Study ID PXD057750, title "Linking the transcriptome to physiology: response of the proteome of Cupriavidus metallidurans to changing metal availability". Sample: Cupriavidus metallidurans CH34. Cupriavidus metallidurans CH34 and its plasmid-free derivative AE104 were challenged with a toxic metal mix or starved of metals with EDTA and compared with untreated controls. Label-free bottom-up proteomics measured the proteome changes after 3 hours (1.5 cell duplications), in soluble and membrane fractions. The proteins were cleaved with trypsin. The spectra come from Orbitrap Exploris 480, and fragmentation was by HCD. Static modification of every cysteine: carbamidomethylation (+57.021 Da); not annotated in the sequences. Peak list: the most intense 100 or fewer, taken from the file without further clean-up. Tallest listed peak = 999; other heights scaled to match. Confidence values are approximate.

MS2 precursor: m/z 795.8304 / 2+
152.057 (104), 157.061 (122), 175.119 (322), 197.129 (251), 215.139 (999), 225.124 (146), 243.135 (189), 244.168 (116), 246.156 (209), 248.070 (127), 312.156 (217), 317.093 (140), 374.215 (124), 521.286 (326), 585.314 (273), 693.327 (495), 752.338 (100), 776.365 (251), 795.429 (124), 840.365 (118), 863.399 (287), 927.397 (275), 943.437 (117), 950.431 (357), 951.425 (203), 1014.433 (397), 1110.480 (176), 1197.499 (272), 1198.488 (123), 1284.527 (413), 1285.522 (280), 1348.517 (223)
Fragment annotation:
y1	175.119
a2	215.139
b2-H2O	225.124
b2	243.135
y2	246.156
internal SC	248.070
b3-H2O	312.156
y3	374.215
y4	521.286
y6	693.327
y7-CH4SO	776.365
y7	840.365
y8-CH4SO	863.399
y8	927.397
y9-CH4SO	950.431
y9	1014.433
y11-CH4SO	1197.499
y12-CH4SO	1284.527
y12-CH4SO M+1	1285.522
y12	1348.517
Potential peptides: {"EISSCSSM[+15.9949]GDFQAR": "99%"}
Elemental formula: C62H99N19O26S2 | Monoisotopic mass: 1589.6450 Da | Backbone bonds with an ion: 9 of 13 | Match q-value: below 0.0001 | Source protein: Serine--tRNA ligase (serS, Q1LQJ5) | Residues: 358-371 | Stretches of unproven order: E1-I2, S3-C5, G9-D10